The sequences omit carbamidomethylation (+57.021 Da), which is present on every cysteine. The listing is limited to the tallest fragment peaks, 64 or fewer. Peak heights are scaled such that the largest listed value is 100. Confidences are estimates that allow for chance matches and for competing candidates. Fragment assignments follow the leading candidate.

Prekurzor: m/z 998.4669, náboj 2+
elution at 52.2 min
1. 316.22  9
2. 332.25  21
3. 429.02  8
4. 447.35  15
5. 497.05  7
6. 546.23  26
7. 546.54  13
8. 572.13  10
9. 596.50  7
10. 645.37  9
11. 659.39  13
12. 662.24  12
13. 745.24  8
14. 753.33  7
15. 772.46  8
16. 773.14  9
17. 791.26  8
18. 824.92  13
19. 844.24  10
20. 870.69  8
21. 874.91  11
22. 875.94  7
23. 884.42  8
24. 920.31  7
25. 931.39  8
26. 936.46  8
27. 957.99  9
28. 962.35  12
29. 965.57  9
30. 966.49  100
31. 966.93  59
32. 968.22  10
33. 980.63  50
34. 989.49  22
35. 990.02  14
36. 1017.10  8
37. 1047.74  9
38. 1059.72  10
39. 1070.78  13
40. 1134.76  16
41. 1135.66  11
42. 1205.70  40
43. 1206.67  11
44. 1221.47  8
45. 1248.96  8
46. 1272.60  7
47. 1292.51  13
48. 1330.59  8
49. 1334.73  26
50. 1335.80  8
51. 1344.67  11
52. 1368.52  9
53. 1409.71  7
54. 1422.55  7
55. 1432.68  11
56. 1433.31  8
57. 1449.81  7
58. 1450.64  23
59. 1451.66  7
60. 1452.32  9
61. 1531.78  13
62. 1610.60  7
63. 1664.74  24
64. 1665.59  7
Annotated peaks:
- 1205.70: y11
- 546.23: y5
- 1334.73: y12
- 1664.74: b15
- 1450.64: b13
- 989.49: precursor-H2O 2+
- 332.25: y3
- 1134.76: y10
- 447.35: y4
- 1531.78: b14-H2O
- 659.39: y6
- 662.24: b6
- 1135.66: y10 isotope
- 1206.67: y11 isotope
- 1432.68: y13-NH3 or b13-H2O
- 844.24: b8-H2O
- 1047.74: y9
- 931.39: b9-H2O
- 772.46: y7
- 791.26: b7
- 1335.80: y12 isotope
- 1449.81: y13
- 1665.59: b15 isotope
- 1422.55: a13
- 1451.66: b13 isotope
Rank 1: GTVECDEASQM[Oxidation]LIVDGKK
How sure: very high, 99%
Modified residues: oxidation on M11
Chemical formula: C81H138N22O32S2
Error: -4.8 ppm
Observed mass: 1994.919 Da
Residues the ladder does not order: G1-C5, Q10-M11, G16-K18

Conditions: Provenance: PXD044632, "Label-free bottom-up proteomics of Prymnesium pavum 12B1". Species: Prymnesium parvum. Conditions of this sample: strain: 12B1; material: lyophilized cell pellet; extract: tryptic peptides (urea/SDS lysate). Protease for the digest: trypsin. MS2 spectra: CID, acquired on Orbitrap Fusion. MS2 resolution: low (0.5 m/z tolerance).